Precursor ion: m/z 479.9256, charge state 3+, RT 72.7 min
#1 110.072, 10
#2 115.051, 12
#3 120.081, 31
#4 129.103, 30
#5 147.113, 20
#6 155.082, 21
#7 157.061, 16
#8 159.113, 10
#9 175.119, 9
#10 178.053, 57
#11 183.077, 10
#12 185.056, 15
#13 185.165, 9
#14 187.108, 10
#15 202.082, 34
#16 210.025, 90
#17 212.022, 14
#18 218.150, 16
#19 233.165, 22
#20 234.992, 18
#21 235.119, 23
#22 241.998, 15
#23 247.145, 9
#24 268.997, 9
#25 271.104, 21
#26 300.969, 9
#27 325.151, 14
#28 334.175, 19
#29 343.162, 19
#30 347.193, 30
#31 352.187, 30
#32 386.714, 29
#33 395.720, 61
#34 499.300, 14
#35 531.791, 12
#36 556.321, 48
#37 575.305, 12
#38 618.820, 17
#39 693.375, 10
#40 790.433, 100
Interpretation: SNSVFIPHGPGAVR
Match probability: 0.90
Competing matches: none close
Matched intensity: 50%
Cleavages seen: 6 of 13
Species: Arabidopsis thaliana
Observed mass: 1436.755 Da
Residues whose order the peaks leave open: S1-N2, S3-I6, P10-V13
Labelled peaks:
mz,ion
790.433,y8
395.720,y8 2+
556.321,y6
202.082,b2
120.081,F immonium
347.193,y7 2+
235.119,internal PH
155.082,internal GP
271.104,b3-H2O
334.175,internal SVF
185.056,b2-NH3
499.300,y5
159.113,internal SV-CO
187.108,internal SV
693.375,y7
110.072,H immonium
175.119,y1
247.145,internal VF

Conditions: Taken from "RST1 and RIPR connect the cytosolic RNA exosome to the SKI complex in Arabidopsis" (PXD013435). Organism(s): Arabidopsis thaliana. The sample: strain: Col-0; material: flower buds. Enzymatic digestion was performed using trypsin. The instrument in this experiment was Q Exactive.